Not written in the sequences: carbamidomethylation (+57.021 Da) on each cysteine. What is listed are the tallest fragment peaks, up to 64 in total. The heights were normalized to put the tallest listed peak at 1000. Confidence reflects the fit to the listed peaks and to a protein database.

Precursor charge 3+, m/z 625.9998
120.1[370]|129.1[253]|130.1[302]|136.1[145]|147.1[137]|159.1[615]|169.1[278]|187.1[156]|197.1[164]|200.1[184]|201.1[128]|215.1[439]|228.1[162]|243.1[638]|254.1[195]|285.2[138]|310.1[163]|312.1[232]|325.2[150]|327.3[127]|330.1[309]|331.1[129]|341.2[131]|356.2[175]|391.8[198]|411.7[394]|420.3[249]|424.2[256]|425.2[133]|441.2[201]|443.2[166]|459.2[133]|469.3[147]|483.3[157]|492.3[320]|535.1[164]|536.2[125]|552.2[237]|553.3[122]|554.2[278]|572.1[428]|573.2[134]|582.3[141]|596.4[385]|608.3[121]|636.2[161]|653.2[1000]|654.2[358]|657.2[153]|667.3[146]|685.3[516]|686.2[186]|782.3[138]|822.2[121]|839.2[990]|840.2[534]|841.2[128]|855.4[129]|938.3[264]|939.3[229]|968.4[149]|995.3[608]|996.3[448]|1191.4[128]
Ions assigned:
147.1	y1 +K
310.1	y2 +Y
424.2	y3 +N
552.2	y4 +Q
653.2	y5 +T
327.3	y5^2
839.2	y6 +W
420.3	y6^2
938.3	y7 +V
995.3	y8 +G
1191.4	y10 +PV
596.4	y10^2
243.1	b2 +LE
356.2	b3 +I
443.2	b4 +S
572.1	b5 +E
685.3	b6 +L
782.3	b7 +P
441.2	b8^2 +V
535.1	y4-NH3
822.2	y6-NH3
554.2	b5-H2O
667.3	b6-H2O
215.1	a2
657.2	a6
136.1	Imm-Y
159.1	Imm-W
573.2	b5 13C
654.2	y5 13C
686.2	b6 13C
840.2	y6 13C
996.3	y8 13C
Proposed peptide: LEISELPVGVWTQNYK
Reliability: high, 99%
Mods: none
Formula: C87H134N20O26
Monoisotopic mass: 1874.9778 Da
Mass error: -0.1 ppm
Intensity explained: 63%
Backbone bonds with an ion: 14 of 15
From protein: DNA topoisomerase 2 (Top2, P15348)
Precursor neutral mass: 1874.978 Da
Order taken from the database: L1-E2

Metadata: Species in the dataset: Drosophila melanogaster and Homo sapiens. The sample: strain: S2. Protease for the digest: trypsin. The instrument used was Orbitrap Fusion. Fragment m/z values are accurate only to about 0.5.